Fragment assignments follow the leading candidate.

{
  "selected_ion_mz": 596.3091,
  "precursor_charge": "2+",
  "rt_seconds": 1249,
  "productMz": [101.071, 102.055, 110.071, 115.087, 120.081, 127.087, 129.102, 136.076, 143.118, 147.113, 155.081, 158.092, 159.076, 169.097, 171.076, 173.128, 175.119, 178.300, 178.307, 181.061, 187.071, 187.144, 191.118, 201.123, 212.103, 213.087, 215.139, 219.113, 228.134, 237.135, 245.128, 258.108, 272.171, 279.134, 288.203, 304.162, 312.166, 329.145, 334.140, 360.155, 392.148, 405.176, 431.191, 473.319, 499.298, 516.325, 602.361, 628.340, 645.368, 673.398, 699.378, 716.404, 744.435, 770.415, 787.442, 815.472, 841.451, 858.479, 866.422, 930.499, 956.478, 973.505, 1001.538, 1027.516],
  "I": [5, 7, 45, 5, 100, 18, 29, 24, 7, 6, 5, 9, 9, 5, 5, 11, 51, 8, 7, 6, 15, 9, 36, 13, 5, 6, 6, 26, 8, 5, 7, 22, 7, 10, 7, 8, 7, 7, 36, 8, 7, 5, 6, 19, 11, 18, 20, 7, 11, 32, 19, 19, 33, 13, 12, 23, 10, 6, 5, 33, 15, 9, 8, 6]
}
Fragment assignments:
120.08 imm F
175.12 y(1)
191.12 a(2)
334.14 b(3)
219.11 b(2)
258.11 internal ADA
699.38 y(6)-NH3
716.40 y(6)
516.33 y(4)
956.48 y(9)-NH3
187.07 internal AD
770.42 y(7)-NH3
787.44 y(7)
645.37 y(5)
499.30 y(4)-NH3
841.45 y(8)-NH3
973.51 y(9)
159.08 internal AD-CO
158.09 y(1)-NH3
329.15 internal ADAA
102.06 imm E
628.34 y(5)-NH3
1027.52 y(10)-NH3
858.48 y(8)
405.18 b(4)
Rank 1: FADAAAEGIK[Carbamyl]R
P(correct): 70%
Precursor neutral mass: 1190.604 Da

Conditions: Sample origin: Scylla paramamosain. Proteolytic enzyme: trypsin. Recorded with HCD fragmentation (instrument: Orbitrap Fusion Lumos).